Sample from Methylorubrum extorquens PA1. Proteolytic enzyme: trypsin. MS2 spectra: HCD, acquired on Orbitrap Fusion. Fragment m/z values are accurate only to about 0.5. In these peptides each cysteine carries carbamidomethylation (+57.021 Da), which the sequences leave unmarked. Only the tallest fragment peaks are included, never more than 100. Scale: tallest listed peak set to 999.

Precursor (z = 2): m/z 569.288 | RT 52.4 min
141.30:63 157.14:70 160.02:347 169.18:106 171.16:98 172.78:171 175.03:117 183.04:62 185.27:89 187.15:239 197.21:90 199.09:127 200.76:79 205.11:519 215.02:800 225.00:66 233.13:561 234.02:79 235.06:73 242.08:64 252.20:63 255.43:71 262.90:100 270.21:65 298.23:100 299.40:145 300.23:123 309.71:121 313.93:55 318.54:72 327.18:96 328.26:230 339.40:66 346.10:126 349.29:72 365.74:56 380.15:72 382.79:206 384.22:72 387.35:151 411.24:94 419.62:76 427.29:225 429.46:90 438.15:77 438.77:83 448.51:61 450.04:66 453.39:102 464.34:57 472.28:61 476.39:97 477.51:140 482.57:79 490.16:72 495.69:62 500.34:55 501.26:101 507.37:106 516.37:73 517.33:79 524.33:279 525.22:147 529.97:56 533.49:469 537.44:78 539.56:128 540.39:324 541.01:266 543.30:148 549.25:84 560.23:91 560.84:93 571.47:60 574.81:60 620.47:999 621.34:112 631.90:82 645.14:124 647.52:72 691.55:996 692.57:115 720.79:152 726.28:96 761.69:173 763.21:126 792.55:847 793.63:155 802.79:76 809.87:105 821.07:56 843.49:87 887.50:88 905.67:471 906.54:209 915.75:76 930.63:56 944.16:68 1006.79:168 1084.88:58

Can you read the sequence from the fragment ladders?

For the precursor at m/z 569.288 in charge state 2+, the neutral mass is 1136.561 Da.

The y series is read from the C-terminus and starts from water plus a proton (19.018):
y? 476.39: +457.37 = residues left unassigned
y? 533.49: +57.10 = G
y? 620.47: +86.98 = S
y? 691.55: +71.08 = A
y? 792.55: +101.00 = T
y? 905.67: +113.12 = L/I
y? 1006.79: +101.12 = T
Taking the last y ion from MH+ leaves 130.78 = M

Result: MTLTASG(457.37 Da), incomplete where a mass is shown. L stands for leucine or isoleucine, which have the same mass.

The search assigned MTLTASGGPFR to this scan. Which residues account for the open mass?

The gap of 457.37 is GPFR, calculated 457.244.
Calculated mass 1136.565 Da; observed 1136.561 Da.

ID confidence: 99%
Annotated peaks: 476.39 = y(4); 533.49 = y(5); 620.47 = y(6); 691.55 = y(7); 792.55 = y(8); 905.67 = y(9); 453.39 = y(9) 2+; 1006.79 = y(10); 233.13 = b(2); 516.37 = y(5)-NH3; 328.26 = b(3)-H2O; 429.46 = b(4)-H2O; 500.34 = b(5)-H2O; 621.34 = y(6) iso1; 692.57 = y(7) iso1; 793.63 = y(8) iso1; 906.54 = y(9) iso1